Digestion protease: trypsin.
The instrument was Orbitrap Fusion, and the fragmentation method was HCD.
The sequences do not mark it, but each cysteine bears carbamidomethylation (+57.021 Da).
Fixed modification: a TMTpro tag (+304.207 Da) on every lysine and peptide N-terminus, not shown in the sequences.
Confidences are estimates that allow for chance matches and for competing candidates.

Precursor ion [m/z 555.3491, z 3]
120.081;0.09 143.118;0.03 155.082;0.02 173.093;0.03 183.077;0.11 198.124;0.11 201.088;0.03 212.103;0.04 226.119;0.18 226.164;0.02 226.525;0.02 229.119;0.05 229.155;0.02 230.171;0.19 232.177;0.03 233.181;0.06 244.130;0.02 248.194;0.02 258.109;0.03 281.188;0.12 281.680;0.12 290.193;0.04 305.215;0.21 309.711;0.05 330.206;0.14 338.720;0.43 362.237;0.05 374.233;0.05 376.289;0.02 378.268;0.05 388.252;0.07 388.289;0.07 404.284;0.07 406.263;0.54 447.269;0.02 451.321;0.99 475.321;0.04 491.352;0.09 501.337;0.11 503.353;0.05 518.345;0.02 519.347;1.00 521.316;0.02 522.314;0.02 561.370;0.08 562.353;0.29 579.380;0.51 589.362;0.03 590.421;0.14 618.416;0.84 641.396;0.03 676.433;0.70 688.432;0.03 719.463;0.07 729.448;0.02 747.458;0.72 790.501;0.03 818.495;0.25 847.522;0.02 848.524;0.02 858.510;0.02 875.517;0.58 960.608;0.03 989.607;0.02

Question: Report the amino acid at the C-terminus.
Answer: K, lysine.

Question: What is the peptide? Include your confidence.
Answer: TLVEAGLPQK
Est. probability: 0.99

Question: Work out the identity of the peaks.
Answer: 451.321 y1; 226.164 y1^2; 579.380 y2; 290.193 y2^2; 676.433 y3; 338.720 y3^2; 406.263 b1; 519.347 b2; 618.416 b3; 747.458 b4; 818.495 b5; 875.517 b6; 561.370 y2-H2O; 562.353 y2-NH3; 281.680 y2-NH3^2; 330.206 y3-NH3^2; 501.337 b2-H2O; 729.448 b4-H2O; 378.268 a1; 491.352 a2; 590.421 a3; 719.463 a4; 790.501 a5; 847.522 a6; 173.093 int(EA-CO); 183.077 int(EA-H2O); 198.124 int(PQ-CO); 201.088 int(EA); 226.119 int(PQ); 229.119 int(VE); 258.109 int(EAG); 305.215 intact tag; 848.524 a6 isotope

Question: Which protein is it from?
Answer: Heterogeneous nuclear ribonucleoprotein Q (Hnrnpr, Q566E4), residues 32 to 41; it is shared, with other genes numbering 1.

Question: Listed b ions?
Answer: b1, b2, b3, b4, b5 and b6.

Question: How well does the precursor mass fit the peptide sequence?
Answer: The theoretical m/z is 555.3461, which gives an error of +5.4 ppm.